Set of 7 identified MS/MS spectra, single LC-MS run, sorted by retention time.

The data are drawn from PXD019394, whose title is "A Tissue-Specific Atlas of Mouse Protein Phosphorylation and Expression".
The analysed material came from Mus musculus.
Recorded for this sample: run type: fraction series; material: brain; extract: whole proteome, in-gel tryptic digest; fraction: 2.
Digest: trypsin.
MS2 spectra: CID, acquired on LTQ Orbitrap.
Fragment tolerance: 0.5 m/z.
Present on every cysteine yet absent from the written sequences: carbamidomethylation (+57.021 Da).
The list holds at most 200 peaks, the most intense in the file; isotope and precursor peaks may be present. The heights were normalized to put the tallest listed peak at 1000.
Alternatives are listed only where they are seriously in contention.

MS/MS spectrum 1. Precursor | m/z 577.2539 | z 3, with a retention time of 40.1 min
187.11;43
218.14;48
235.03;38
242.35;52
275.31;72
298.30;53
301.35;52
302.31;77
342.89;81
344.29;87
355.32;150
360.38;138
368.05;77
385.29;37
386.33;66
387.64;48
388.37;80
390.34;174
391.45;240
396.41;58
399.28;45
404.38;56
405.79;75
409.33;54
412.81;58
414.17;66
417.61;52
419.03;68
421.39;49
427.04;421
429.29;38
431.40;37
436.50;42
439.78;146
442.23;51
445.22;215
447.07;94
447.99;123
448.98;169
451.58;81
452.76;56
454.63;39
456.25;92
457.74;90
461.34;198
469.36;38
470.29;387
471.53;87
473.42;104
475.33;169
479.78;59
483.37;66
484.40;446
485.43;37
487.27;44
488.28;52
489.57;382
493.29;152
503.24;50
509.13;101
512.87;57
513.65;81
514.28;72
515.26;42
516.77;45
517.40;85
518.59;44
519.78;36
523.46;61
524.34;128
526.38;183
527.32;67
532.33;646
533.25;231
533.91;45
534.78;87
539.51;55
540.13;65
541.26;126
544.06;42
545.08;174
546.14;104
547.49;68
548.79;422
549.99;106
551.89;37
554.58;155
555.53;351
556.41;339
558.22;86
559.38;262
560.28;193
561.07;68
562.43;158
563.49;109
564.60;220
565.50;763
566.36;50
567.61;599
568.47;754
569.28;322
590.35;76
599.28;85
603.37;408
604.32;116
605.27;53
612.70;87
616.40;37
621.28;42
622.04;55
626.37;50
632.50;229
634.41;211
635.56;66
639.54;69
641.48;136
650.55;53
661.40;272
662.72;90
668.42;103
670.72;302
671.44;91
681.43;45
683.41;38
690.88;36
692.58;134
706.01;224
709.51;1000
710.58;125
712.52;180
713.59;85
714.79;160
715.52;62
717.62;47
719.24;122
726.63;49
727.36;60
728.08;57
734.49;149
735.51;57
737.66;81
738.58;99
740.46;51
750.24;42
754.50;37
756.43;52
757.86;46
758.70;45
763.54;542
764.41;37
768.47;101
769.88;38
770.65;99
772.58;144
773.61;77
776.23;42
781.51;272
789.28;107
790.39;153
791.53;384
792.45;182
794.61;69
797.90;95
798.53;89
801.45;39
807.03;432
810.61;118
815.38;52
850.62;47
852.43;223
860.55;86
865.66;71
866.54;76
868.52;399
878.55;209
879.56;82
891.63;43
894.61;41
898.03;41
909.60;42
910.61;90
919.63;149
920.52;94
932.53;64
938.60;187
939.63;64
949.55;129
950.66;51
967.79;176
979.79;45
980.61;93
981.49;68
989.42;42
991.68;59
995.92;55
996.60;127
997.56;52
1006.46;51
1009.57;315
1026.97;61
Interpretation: VSDFGQM[Oxidation]ASGMNVDAGK (confidence 99%)
Protein match: Microtubule-associated protein 2 (Map2, P20357)
Species: Mus musculus
Order not shown by the fragments: V1-S2, D3-F4, G5-Q6, A15-K17
Peak assignments:
* 275.31 = y3
* 390.34 = y4
* 427.04 = b8(2+)
* 439.78 = y9(2+)
* 470.29 = b9(2+)
* 475.33 = y10(2+)
* 489.57 = y5
* 548.79 = y11(2+)
* 555.53 = b11-H2O(2+)
* 564.60 = b11(2+)
* 603.37 = y6
* 604.32 = y6 M+1
* 634.41 = b6
* 635.56 = b6 M+1
* 641.48 = y13(2+)
* 670.72 = b13(2+)
* 734.49 = y7
* 735.51 = y7 M+1
* 772.58 = y15(2+)
* 781.51 = b7
* 791.53 = y8
* 852.43 = b8
* 878.55 = y9
* 879.56 = y9 M+1
* 949.55 = y10
* 950.66 = y10 M+1
* 996.60 = b10
* 997.56 = b10 M+1

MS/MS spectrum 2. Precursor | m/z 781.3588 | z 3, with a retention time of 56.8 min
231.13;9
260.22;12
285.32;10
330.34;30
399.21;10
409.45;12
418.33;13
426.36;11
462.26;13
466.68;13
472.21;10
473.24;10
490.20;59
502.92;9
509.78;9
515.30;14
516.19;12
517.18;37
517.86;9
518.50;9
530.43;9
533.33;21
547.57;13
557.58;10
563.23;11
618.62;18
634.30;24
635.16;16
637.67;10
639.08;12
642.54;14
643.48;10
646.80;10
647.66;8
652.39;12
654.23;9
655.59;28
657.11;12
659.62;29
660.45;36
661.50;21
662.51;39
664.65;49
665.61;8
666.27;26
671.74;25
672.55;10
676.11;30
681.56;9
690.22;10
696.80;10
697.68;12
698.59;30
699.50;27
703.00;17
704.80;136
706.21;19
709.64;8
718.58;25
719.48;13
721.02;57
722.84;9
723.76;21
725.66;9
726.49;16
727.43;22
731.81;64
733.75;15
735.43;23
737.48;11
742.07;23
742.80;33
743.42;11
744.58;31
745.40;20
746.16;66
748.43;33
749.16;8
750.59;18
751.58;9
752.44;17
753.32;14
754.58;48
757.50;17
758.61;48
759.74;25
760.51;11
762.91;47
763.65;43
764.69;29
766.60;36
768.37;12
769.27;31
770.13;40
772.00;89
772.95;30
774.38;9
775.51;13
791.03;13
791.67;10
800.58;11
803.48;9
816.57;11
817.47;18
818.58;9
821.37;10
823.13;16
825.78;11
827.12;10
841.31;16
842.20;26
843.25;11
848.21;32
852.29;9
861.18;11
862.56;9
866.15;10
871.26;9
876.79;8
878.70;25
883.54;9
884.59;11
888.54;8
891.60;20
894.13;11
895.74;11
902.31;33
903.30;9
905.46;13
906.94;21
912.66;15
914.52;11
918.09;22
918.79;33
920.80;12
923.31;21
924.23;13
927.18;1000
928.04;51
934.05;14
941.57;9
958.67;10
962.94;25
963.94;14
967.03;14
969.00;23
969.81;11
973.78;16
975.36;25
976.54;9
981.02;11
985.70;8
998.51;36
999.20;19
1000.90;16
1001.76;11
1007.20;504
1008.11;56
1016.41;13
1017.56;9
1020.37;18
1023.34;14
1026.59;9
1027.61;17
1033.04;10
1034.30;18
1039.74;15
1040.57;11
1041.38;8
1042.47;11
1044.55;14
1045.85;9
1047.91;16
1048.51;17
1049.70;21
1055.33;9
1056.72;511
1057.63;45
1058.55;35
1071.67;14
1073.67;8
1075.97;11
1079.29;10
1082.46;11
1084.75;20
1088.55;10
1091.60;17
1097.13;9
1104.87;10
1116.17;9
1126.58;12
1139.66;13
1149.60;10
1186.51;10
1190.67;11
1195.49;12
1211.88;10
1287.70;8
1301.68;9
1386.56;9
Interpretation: TEVCPWEIHSQSLLEDENR (confidence 99%)
Protein match: Metabotropic glycine receptor (Gpr158, Q8C419)
Species: Mus musculus
Order not shown by the fragments: T1-E2, W6-E7, I8-Q11, S12-E15, E17-R19
Peak assignments:
* 330.34 = b3
* 490.20 = b4
* 533.33 = y4
* 704.80 = y17(3+)
* 721.02 = y12(2+)
* 878.70 = y14(2+)
* 902.31 = b7
* 903.30 = b7 M+1
* 927.18 = y15(2+)
* 962.94 = b16(2+)
* 975.36 = y8
* 976.54 = y8 M+1
* 1007.20 = y16(2+)
* 1056.72 = y17(2+)

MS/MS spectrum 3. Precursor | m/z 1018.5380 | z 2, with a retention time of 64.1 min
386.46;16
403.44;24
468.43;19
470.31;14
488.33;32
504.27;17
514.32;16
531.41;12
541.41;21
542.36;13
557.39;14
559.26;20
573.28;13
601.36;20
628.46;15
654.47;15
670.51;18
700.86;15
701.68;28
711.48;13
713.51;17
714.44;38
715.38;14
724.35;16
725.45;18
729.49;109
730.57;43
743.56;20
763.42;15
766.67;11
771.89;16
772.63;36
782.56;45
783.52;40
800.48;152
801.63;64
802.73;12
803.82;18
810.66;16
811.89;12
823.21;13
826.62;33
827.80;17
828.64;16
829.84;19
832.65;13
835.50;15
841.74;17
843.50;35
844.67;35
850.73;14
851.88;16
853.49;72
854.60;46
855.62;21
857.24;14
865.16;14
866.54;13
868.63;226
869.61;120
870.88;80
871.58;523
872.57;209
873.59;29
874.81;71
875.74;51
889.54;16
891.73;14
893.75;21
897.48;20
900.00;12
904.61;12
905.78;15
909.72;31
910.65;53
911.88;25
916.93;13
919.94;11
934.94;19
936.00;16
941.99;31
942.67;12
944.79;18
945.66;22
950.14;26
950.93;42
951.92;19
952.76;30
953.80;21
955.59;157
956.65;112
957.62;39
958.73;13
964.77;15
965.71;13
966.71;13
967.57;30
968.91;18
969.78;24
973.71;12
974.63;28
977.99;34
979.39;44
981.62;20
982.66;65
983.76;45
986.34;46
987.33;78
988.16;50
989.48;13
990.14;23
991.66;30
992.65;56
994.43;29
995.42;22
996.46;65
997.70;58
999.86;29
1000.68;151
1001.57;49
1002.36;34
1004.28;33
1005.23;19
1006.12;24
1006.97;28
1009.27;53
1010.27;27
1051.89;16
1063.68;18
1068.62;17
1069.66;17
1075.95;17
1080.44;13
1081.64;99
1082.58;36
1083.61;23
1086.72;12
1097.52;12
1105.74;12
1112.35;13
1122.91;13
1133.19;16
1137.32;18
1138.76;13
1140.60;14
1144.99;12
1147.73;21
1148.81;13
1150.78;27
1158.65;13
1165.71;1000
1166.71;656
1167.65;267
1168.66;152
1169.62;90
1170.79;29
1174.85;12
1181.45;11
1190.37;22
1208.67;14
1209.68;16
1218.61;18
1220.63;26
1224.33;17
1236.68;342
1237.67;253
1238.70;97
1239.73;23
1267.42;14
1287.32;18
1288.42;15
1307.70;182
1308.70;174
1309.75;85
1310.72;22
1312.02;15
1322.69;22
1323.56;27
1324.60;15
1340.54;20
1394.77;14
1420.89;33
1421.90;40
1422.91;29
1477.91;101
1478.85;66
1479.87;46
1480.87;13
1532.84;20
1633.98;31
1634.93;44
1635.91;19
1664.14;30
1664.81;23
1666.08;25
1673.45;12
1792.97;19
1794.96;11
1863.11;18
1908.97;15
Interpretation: KDEWGLAAPISPGPLTPMR (confidence 99%)
Protein match: Microtubule-associated protein 2 (Map2, P20357)
Species: Mus musculus
Order not shown by the fragments: K1-W4, P9-I10, P12-G13, P14-T16, P17-R19
Peak assignments:
* 403.44 = y3
* 559.26 = b4
* 714.44 = y6
* 715.38 = y6 M+1
* 729.49 = b6
* 730.57 = b6 M+1
* 782.56 = b7-H2O
* 800.48 = b7
* 801.63 = b7 M+1
* 843.50 = a8
* 853.49 = b8-H2O
* 868.63 = y8
* 869.61 = y8 M+1
* 871.58 = b8
* 872.57 = b8 M+1
* 955.59 = y9
* 956.65 = y9 M+1
* 1081.64 = b10
* 1082.58 = b10 M+1
* 1147.73 = y11-H2O
* 1148.81 = y11-H2O M+1
* 1165.71 = y11
* 1166.71 = y11 M+1
* 1236.68 = y12
* 1237.67 = y12 M+1
* 1307.70 = y13
* 1308.70 = y13 M+1
* 1322.69 = b13
* 1420.89 = y14
* 1477.91 = y15
* 1478.85 = y15 M+1
* 1633.98 = b16

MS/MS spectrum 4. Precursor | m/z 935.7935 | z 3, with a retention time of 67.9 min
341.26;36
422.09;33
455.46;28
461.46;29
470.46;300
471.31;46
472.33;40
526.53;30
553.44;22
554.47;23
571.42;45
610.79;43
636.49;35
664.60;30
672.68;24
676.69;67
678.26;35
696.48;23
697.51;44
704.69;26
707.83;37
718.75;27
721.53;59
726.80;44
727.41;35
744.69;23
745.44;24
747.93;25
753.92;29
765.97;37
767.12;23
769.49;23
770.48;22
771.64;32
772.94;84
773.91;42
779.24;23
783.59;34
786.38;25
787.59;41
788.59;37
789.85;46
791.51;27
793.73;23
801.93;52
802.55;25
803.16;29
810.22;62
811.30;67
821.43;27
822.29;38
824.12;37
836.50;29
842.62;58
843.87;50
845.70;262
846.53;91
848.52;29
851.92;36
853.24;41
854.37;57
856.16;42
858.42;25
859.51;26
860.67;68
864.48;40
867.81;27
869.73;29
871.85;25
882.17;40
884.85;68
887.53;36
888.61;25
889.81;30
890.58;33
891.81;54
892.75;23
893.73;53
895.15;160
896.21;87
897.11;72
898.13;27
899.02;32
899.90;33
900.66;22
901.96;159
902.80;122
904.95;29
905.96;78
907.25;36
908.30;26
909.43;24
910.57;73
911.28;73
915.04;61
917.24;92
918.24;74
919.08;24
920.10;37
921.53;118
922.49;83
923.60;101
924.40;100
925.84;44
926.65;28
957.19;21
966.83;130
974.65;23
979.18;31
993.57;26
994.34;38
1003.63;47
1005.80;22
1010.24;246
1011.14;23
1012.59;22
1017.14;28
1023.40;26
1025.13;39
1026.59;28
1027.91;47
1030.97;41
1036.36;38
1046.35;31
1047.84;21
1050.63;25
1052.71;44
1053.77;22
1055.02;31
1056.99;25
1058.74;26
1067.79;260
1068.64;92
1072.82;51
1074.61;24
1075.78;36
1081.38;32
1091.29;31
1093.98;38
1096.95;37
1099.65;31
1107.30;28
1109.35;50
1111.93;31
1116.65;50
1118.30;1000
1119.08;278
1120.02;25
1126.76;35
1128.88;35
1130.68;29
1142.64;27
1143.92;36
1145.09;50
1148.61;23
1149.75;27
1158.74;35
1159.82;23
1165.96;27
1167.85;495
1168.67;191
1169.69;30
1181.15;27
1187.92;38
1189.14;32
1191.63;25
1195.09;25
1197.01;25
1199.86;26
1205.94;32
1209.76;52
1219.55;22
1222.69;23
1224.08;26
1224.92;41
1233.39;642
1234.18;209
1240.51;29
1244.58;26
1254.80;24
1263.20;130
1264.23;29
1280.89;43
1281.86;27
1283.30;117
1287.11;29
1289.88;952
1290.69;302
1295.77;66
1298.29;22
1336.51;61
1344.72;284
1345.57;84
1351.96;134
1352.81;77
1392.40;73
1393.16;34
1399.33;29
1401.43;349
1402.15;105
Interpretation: VQLMVTDSELSDQFSIDTVGSHGAIR (confidence 90%)
Protein match: Intermembrane lipid transfer protein VPS13A (Vps13a, Q5H8C4)
Species: Mus musculus
Order not shown by the fragments: V1-Q2, S11-I16, D17-R26
Peak assignments:
* 571.42 = b5
* 845.70 = y16(2+)
* 901.96 = y17(2+)
* 966.83 = y18(2+)
* 1010.24 = y19(2+)
* 1012.59 = y10
* 1067.79 = y20(2+)
* 1116.65 = b10
* 1118.30 = y21(2+)
* 1167.85 = y22(2+)
* 1233.39 = y23(2+)
* 1289.88 = y24(2+)
* 1344.72 = y25-H2O(2+)

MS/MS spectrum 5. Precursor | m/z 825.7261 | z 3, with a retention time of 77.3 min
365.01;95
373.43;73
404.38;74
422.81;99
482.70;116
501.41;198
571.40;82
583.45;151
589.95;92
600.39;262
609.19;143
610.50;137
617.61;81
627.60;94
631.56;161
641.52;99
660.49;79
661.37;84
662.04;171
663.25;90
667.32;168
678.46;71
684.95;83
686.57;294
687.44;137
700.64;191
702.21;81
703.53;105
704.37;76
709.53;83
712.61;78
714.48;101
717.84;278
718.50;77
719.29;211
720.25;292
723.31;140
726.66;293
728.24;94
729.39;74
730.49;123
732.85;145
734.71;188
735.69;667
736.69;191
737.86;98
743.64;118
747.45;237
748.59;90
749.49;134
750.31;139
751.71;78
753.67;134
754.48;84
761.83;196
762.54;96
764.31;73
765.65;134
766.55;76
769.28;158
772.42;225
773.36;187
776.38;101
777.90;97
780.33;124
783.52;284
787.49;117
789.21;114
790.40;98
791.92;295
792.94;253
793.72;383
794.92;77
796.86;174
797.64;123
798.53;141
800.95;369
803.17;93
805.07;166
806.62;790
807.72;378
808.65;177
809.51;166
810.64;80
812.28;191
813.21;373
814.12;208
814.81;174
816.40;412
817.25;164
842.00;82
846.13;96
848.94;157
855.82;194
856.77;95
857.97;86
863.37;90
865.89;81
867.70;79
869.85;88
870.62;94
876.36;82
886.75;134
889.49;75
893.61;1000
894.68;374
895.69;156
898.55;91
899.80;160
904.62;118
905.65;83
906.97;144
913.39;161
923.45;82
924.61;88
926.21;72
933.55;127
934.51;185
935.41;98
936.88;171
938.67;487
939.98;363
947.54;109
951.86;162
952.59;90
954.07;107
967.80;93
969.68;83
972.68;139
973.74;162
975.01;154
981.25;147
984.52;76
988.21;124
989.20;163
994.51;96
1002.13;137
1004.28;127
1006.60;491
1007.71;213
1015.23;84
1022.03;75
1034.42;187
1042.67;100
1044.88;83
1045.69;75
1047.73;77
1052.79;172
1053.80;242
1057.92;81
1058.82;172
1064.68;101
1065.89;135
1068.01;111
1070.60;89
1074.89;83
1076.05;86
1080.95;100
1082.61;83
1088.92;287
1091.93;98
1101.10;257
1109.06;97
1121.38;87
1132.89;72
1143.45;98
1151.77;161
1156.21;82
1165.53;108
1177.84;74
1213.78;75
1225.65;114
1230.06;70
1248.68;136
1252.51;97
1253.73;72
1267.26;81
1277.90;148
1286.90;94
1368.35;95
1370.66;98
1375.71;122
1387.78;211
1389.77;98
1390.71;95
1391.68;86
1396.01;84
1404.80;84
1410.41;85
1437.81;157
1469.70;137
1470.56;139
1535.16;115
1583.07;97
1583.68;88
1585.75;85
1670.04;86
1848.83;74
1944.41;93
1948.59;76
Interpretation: NWAEVFGEGNM[Oxidation]FAISPVSTFQK (confidence 99%)
Protein match: Ubiquitin carboxyl-terminal hydrolase 24 (Usp24, B1AY13)
Species: Mus musculus
Order not shown by the fragments: N1-A3, G7-G9, M11-A13, S18-F20, Q21-K22
Peak assignments:
* 600.39 = b5
* 610.50 = y5
* 686.57 = y12(2+)
* 709.53 = y6
* 735.69 = b13(2+)
* 743.64 = y13(2+)
* 747.45 = b6
* 748.59 = b6 M+1
* 791.92 = b14(2+)
* 806.62 = y7
* 807.72 = y7 M+1
* 893.61 = y8
* 894.68 = y8 M+1
* 933.55 = b8 or b17(2+)
* 938.67 = y17(2+)
* 988.21 = y18(2+)
* 1006.60 = y9
* 1007.71 = y9 M+1
* 1052.79 = y19(2+)
* 1101.10 = b20(2+)
* 1469.70 = b13
* 1470.56 = b13 M+1
* 1848.83 = b17-NH3

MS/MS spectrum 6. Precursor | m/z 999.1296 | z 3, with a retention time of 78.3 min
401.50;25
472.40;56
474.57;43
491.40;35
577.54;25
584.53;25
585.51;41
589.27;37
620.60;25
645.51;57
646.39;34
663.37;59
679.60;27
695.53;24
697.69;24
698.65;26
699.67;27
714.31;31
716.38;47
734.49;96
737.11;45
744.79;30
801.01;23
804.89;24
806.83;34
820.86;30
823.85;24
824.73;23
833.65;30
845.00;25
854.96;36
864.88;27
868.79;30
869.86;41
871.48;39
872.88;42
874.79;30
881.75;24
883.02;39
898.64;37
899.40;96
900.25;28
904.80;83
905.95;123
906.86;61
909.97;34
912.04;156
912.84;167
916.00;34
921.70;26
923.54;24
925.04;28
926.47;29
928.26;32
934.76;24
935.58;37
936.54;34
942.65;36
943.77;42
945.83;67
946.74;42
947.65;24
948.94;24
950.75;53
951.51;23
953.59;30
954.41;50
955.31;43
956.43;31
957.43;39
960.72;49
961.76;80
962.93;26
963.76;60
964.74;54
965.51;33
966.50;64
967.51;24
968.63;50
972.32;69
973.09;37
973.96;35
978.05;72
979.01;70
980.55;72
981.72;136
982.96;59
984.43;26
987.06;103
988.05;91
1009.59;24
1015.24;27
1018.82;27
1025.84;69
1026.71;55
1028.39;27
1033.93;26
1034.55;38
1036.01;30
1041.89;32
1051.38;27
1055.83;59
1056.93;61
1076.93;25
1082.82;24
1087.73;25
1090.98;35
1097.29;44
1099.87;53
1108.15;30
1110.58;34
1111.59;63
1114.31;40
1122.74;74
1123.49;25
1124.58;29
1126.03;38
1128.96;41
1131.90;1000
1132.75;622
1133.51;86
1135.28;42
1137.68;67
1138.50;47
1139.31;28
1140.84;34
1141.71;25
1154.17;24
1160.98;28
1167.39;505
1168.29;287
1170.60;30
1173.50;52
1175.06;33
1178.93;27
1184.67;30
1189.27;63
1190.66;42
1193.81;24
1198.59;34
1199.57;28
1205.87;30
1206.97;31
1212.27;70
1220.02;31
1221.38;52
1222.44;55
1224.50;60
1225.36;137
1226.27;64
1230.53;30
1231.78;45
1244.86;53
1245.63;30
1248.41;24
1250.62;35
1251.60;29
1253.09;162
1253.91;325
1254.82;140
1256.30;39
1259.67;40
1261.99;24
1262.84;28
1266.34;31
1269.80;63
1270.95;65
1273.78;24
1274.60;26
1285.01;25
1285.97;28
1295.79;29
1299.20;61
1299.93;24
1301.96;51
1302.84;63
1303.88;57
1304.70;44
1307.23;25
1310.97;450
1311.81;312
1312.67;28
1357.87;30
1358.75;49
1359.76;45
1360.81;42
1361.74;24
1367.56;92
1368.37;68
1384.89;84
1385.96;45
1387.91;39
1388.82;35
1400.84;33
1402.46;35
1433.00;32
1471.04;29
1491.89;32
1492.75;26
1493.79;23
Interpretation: FDLDGDAPDEIATYM[Oxidation]VEHDFILPAER (confidence 99%)
Protein match: Serine/threonine-protein kinase WNK2 (Wnk2, Q3UH66)
Species: Mus musculus
Order not shown by the fragments: F1-D2, L3-D4, G5-D6, P8-I11, A12-R26
Peak assignments:
* 734.49 = b7
* 904.80 = y15(2+)
* 905.95 = y24-H2O(3+)
* 912.04 = y24(3+)
* 1131.90 = y19(2+)
* 1167.39 = y20(2+)
* 1253.09 = y22(2+)
* 1253.91 = b22-H2O(2+)
* 1310.97 = y23(2+) or b23(2+)
* 1367.56 = y24(2+)

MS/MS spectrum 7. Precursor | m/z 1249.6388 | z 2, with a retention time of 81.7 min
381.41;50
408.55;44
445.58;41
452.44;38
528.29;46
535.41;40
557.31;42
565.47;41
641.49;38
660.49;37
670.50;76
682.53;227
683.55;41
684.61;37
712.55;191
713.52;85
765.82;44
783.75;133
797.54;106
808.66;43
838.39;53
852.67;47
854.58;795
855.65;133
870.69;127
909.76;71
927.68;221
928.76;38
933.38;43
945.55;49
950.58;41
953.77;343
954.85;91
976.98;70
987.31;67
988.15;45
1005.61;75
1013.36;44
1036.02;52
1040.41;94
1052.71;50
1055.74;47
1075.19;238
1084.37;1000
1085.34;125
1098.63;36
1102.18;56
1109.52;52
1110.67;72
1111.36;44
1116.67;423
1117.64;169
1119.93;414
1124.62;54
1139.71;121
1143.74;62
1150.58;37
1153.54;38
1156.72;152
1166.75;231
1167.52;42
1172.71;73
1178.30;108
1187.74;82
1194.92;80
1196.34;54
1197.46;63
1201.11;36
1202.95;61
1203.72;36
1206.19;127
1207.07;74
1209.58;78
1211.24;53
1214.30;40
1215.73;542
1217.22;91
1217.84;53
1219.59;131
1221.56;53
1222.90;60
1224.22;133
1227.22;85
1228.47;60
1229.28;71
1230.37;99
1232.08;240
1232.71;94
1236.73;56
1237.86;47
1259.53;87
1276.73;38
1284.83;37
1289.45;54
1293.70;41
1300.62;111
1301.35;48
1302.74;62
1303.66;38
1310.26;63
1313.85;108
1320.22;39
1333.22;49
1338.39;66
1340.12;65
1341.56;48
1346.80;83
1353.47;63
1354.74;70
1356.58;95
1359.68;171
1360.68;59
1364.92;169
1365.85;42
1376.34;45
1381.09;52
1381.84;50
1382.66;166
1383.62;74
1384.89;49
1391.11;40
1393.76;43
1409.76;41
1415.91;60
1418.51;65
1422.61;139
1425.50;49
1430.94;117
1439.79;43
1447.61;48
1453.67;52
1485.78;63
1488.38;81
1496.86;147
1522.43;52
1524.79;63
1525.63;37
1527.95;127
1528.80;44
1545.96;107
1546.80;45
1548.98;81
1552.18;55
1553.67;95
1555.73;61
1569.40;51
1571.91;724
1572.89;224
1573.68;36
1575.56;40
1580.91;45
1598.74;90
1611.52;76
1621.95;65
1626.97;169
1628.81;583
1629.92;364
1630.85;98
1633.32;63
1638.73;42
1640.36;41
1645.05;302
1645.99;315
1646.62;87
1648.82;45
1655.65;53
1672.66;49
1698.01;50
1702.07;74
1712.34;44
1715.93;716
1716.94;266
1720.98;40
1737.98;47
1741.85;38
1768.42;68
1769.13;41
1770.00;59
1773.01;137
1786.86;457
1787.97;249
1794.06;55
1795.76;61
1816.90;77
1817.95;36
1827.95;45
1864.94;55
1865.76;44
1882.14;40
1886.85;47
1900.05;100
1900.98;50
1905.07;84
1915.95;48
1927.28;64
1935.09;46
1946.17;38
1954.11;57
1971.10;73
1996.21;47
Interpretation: LFAPVALASGPDGSVYVGDFNFVR (confidence 99%)
Protein match: Teneurin-1 (Tenm1, Q9WTS4)
Species: Mus musculus
Order not shown by the fragments: L1-F2, P4-V5, P11-D12, N21-R24
Peak assignments:
* 535.41 = y4
* 682.53 = y5
* 683.55 = y5 M+1
* 712.55 = b7
* 713.52 = b7 M+1
* 783.75 = b8
* 797.54 = y6
* 852.67 = b9-H2O
* 854.58 = y7
* 855.65 = y7 M+1
* 870.69 = b9
* 927.68 = b10
* 928.76 = b10 M+1
* 953.77 = y8
* 954.85 = y8 M+1
* 1075.19 = y21-H2O(2+)
* 1084.37 = y21(2+)
* 1098.63 = y9-H2O
* 1116.67 = y9
* 1117.64 = y9 M+1
* 1119.93 = y22(2+)
* 1139.71 = b12
* 1215.73 = y10
* 1302.74 = y11
* 1303.66 = y11 M+1
* 1359.68 = y12
* 1360.68 = y12 M+1
* 1364.92 = b15-H2O
* 1365.85 = b15-H2O M+1
* 1527.95 = b16-H2O
* 1528.80 = b16-H2O M+1
* 1545.96 = b16
* 1546.80 = b16 M+1
* 1571.91 = y14
* 1572.89 = y14 M+1
* 1626.97 = b17-H2O
* 1628.81 = y15
* 1629.92 = y15 M+1
* 1645.05 = b17
* 1645.99 = b17 M+1
* 1698.01 = y16-H2O
* 1702.07 = b18
* 1715.93 = y16
* 1716.94 = y16 M+1
* 1786.86 = y17
* 1787.97 = y17 M+1
* 1900.05 = y18
* 1900.98 = y18 M+1
* 1946.17 = b20-H2O
* 1971.10 = y19